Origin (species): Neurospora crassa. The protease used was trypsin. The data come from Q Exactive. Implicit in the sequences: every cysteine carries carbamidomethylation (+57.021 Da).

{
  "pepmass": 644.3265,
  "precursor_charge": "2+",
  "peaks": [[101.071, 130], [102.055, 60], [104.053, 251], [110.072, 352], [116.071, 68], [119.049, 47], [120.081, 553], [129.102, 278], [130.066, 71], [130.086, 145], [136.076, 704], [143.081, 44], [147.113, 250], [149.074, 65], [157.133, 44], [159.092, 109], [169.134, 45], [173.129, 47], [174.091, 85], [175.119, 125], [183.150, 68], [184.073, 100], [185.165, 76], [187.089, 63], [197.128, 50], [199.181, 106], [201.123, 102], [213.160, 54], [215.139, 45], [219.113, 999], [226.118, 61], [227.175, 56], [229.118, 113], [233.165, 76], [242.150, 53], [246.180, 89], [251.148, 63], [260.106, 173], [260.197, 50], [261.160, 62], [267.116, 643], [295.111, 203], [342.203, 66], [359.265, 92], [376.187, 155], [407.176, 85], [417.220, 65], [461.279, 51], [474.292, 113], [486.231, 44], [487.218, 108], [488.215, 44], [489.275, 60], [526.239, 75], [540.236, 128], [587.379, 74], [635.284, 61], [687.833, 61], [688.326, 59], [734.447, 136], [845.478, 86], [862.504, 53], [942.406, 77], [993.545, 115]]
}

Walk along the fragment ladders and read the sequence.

Neutral precursor mass: 1286.638 Da, from m/z 644.3265 at charge 2+.

y ladder from the C-terminus, baseline water + proton = 19.018:
y1 147.113: +128.095 = K
y2 246.180: +99.067 = V
y3 359.265: +113.085 = L/I
y4 474.292: +115.027 = D
y5 587.379: +113.087 = L/I
y6 734.447: +147.068 = F
y7 862.504: +128.057 = Q
y8 993.545: +131.041 = M
The last y ion falls 294.10 short of MH+, which corresponds to a gap that fits F + M(+15.99), or M + Y (order open)

So far the sequence reads (294.10 Da)MQFLDLVK, with masses in place of the unread parts. Leu and Ile weigh the same, so both are written L.

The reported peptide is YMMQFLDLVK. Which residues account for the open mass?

294.10: YM, 294.104 by calculation
Total: 1286.640 Da calculated, 1286.638 Da from the precursor.

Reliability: firm
Interpreted peaks:
147.11,y_1+
246.18,y_2+
359.27,y_3+
474.29,y_4+
587.38,y_5+
734.45,y_6+
862.50,y_7+
993.55,y_8+
295.11,b_2+
129.10,y_1-H2O+
130.09,y_1-NH3+
845.48,y_7-NH3+
267.12,a_2+
185.17,internal LV-CO
201.12,internal LD-CO
213.16,internal LV
229.12,internal LD
233.17,internal FL-CO
260.11,internal MQ
261.16,internal FL
342.20,internal LDL
376.19,internal FLD
407.18,internal MQF
489.28,internal FLDL
101.07,Imm-Q
104.05,Imm-M
120.08,Imm-F
136.08,Imm-Y